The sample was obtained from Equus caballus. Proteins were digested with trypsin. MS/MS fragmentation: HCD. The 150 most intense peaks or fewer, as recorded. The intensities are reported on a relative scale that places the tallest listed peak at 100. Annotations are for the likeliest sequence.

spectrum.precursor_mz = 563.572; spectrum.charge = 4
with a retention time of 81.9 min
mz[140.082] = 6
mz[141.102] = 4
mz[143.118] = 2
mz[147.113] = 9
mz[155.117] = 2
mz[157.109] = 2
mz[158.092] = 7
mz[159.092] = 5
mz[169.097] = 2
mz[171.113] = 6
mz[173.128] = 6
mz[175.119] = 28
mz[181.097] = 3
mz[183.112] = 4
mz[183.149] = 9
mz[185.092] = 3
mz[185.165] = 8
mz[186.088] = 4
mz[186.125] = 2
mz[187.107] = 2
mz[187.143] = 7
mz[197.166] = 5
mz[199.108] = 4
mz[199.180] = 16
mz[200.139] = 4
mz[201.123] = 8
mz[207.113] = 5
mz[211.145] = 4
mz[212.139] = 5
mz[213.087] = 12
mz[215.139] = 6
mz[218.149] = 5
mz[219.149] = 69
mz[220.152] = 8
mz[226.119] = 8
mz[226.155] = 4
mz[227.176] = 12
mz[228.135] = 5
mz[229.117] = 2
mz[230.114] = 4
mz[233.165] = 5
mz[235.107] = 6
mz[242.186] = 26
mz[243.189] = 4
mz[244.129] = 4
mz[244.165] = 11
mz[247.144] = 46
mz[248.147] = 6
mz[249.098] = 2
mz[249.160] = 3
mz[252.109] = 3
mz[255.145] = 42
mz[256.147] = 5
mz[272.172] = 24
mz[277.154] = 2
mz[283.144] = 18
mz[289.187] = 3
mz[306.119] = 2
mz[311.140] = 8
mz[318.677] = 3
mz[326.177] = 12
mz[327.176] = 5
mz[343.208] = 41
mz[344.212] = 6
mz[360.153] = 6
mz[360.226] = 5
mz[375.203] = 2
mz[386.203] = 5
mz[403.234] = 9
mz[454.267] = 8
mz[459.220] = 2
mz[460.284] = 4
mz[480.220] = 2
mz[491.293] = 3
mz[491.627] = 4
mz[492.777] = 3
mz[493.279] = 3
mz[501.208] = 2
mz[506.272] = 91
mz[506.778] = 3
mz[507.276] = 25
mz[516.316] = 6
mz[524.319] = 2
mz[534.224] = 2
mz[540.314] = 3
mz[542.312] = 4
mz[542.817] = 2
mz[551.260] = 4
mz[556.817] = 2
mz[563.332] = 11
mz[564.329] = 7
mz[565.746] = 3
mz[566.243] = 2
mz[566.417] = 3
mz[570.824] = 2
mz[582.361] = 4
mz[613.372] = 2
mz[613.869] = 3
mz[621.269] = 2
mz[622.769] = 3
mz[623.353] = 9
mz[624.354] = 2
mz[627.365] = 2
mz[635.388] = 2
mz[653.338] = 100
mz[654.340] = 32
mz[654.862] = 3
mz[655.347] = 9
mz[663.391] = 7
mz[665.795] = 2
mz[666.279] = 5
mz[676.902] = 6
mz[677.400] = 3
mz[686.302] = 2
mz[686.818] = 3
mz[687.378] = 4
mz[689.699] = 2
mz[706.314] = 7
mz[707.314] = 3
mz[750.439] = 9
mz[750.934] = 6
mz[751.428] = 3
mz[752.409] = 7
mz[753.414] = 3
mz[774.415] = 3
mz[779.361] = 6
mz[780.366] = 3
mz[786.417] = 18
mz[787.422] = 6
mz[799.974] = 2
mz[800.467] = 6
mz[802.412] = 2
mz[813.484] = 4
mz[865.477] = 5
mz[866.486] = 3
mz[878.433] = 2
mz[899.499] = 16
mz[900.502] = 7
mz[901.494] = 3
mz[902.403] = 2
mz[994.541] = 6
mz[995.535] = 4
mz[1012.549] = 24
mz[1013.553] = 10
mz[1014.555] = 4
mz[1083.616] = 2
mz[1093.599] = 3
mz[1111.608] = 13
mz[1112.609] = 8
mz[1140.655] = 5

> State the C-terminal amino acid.
Residue: arginine (R).

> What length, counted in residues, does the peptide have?
Its length is 19 residues.

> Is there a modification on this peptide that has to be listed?
No modifications to list.

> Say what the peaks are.
mz,ion
175.119,y1
272.172,y2
343.208,y3
506.272,y4
653.338,y5
327.176,y5 2+
752.409,y6
247.144,b2
360.226,b3
813.484,b7
676.902,b12 2+
750.439,b13 2+
799.974,b14 2+
157.109,y1-H2O
158.092,y1-NH3
255.145,y2-NH3
326.177,y3-NH3
994.541,y17-NH3 2+
219.149,a2
141.102,int AP-CO
169.097,int AP
183.149,int PI-CO
185.092,int PD-CO
200.139,int KA
201.123,int ID-CO
207.113,int YA-CO
211.145,int PI
213.087,int PD
226.155,int KP
229.117,int ID
235.107,int YA
242.186,int IK
244.129,int DK
283.144,int FY-CO
311.140,int FY
360.153,int PDF
454.267,int KPID
459.220,int PDFV
582.361,int PIDKK
220.152,a2 isotope
243.189,int IK isotope
248.147,b2 isotope
256.147,y2-NH3 isotope
344.212,y3 isotope
507.276,y4 isotope
654.340,y5 isotope
655.347,y5 2nd isotope
677.400,b12 2+ isotope
750.934,b13 2+ isotope
753.414,y6 isotope

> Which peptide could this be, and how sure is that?
FVIKPIDKKAPDFVFYAPR
Reliability: very strong

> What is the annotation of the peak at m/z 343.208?
At m/z 343.208 the ion is y3, which denotes the last 3 residues (APR), charge 1+.

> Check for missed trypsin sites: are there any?
2 in total, after K8 and K9.

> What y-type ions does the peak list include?
y1, y2, y3, y4, y5 and y6.

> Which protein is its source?
Ezrin (EZR, F7BPT4), residues 333 to 351; number of other genes with the same peptide: 3.